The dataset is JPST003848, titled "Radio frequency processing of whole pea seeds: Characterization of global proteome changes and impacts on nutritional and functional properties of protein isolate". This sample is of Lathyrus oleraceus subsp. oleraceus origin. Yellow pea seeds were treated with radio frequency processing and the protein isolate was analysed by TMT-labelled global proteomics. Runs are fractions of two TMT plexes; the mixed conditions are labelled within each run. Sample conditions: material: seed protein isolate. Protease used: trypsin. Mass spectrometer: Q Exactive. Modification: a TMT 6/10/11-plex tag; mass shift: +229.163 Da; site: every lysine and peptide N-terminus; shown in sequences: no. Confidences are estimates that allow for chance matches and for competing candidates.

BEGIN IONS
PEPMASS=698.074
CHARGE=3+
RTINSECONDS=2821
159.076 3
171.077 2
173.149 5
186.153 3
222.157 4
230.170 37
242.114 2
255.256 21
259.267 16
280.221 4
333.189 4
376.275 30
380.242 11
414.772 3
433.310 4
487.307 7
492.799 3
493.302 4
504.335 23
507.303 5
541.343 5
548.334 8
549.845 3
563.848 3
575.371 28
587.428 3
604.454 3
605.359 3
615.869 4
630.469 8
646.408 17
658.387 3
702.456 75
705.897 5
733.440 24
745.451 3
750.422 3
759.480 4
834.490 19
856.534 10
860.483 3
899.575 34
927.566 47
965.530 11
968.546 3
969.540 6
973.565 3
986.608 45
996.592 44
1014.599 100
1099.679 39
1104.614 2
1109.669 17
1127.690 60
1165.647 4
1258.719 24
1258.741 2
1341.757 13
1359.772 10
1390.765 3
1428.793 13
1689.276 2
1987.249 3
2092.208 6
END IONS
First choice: KDGPASLMTSAAQK
Confidence in the match: firm, 99%
Explained intensity: 79% | Bond coverage: 13 of 13 | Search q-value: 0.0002 | Precursor neutral mass: 2091.200 Da | Residues whose order the peaks leave open: none
Labelled peaks:
159.076 internal-AS
230.170 cleaved tag
376.275 y1+
380.242 b3++
487.307 y2-NH3+
504.335 y2+
575.371 y3+
587.428 b1+
646.408 y4+
702.456 b2+
733.440 y5+
750.422 b11-H2O++
759.480 b3+
834.490 y6+
856.534 b4+
899.575 a5+
927.566 b5+
965.530 y7+
986.608 a6+
996.592 b6-H2O+
1014.599 b6+
1109.669 b7-H2O+
1127.690 b7+
1165.647 y9+
1258.719 b8+
1341.757 b9-H2O+
1359.772 b9+
1390.765 y12+
1428.793 b10-H2O+
2092.208 prec+